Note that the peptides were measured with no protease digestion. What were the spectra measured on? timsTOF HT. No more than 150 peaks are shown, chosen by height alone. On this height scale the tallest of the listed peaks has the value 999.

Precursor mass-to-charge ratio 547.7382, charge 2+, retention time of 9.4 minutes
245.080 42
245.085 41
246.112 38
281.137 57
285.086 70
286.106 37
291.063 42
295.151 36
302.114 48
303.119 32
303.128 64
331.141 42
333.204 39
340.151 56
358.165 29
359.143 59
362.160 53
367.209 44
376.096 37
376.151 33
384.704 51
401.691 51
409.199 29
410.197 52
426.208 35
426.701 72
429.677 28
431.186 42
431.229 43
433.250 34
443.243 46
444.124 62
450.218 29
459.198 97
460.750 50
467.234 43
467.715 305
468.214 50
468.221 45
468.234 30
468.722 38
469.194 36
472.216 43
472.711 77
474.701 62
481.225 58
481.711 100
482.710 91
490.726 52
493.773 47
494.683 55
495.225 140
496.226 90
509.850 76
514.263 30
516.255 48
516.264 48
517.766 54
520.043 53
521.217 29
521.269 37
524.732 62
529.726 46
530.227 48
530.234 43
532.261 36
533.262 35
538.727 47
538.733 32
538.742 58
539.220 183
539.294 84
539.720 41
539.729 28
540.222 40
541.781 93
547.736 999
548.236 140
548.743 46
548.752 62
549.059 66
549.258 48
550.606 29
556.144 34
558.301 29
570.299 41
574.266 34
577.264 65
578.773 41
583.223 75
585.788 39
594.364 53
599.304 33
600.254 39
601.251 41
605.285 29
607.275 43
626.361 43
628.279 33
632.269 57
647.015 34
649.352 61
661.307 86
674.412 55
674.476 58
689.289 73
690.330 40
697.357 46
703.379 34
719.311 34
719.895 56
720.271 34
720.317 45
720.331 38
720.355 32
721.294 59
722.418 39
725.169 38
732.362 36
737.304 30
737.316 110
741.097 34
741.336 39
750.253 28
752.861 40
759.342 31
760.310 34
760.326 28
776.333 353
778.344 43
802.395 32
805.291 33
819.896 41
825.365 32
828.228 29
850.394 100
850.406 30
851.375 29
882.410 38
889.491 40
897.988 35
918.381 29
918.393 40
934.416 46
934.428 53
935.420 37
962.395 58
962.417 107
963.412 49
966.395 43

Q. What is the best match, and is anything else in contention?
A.
1) DELHHSGWN (prob. 0.99)

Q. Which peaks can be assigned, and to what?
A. {"547.736": "parent^2", "776.333": "b(7)", "539.220": "parent-NH3^2", "495.225": "b(4)", "548.236": "parent^2 13C", "737.316": "y(6)", "962.417": "b(8)", "481.711": "b(8)^2", "850.394": "y(7)", "496.226": "b(4) 13C", "472.711": "b(8)-H2O^2", "583.223": "y(5)-NH3", "481.225": "y(8)-H2O^2", "632.269": "b(5)", "340.151": "b(3)-H2O", "362.160": "int. HHS", "963.412": "b(8) 13C", "302.114": "y(2)-NH3", "538.727": "parent-H2O^2", "548.743": "parent^2 13C2", "934.416": "a(8)", "245.080": "b(2)", "331.141": "int. SGW", "539.720": "parent-NH3^2 13C", "540.222": "parent-NH3^2 13C2", "600.254": "y(5)", "935.420": "a(8) 13C", "719.311": "b(6)", "358.165": "b(3)"}

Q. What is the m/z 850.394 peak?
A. That peak, m/z 850.394, is y(7): the last 7 residues (LHHSGWN), charge 1+.

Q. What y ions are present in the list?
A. y5, y6 and y7.

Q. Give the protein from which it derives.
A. Selenium-binding protein 2 (Selenbp2, Q63836), residues 70 to 78 (shared; other genes: 1).